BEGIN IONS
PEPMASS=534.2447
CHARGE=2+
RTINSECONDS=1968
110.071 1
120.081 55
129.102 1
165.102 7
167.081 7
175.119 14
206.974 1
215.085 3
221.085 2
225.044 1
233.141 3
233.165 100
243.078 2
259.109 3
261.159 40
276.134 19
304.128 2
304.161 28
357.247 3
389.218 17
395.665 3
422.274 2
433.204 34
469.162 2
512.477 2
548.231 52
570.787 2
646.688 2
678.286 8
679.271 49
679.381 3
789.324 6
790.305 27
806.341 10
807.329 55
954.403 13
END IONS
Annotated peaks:
120.081: imm. F
175.119: y1
233.165: a2
261.159: b2
276.134: internal FQ
304.161: y2
389.218: b3
433.204: y3
548.231: y4
679.271: y5
789.324: y6-H2O
790.305: y6-NH3
807.329: y6
954.403: y7
Proposed sequence: IFQMN[Deamidated]EER (prob. 99%)
Precursor mass error: -0.5 ppm
Bond coverage: 7 of 7
Protein: Melanoma inhibitory activity protein 2 (MIA2, Q96PC5)
Residues: 804-811
Taxon: Homo sapiens
Order taken from the database: none

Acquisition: Organism: Homo sapiens. The sample was digested using trypsin. Fragmentation | HCD.